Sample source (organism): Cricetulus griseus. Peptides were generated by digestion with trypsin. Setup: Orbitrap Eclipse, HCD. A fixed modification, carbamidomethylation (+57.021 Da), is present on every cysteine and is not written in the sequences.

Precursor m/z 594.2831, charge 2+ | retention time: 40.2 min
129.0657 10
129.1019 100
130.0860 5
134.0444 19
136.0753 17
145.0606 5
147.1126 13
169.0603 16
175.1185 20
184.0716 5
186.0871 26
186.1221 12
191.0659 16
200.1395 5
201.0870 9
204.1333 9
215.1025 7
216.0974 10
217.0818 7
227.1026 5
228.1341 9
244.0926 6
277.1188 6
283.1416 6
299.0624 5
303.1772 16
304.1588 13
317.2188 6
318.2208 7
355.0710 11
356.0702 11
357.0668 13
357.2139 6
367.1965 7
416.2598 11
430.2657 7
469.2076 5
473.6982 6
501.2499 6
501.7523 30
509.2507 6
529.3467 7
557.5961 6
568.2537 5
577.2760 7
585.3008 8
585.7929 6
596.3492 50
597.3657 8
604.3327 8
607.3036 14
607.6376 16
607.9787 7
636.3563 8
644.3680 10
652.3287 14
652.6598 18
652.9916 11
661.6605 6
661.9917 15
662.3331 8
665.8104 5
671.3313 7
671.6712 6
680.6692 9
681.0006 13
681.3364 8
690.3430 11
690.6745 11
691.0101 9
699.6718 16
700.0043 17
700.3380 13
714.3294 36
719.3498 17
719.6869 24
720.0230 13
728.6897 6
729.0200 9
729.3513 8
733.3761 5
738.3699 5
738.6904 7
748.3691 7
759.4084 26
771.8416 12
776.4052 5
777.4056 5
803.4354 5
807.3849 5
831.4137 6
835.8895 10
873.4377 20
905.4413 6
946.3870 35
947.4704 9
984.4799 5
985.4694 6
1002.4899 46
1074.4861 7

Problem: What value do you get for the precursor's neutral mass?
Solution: Take the m/z, subtract 1.00728, multiply what remains by 2, and you get 1186.552 Da.

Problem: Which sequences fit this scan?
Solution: GQENDDLIQR, probability 99%

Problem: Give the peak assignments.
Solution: 175.1185 = y1 | 303.1772 = y2 | 416.2598 = y3 | 529.3467 = y4 | 644.3680 = y5 | 759.4084 = y6 | 873.4377 = y7 | 1002.4899 = y8 | 501.7523 = y8^2+ | 186.0871 = b2 | 984.4799 = y8-18 | 985.4694 = y8-17 | 169.0603 = b2-17

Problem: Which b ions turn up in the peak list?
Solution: b2.

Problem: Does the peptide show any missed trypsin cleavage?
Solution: No, none.

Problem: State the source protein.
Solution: Microtubule-associated protein RP/EB family member 2 (Mapre2, A0A8C2MHJ7), residues 282 to 291; it is shared, with other genes numbering 1.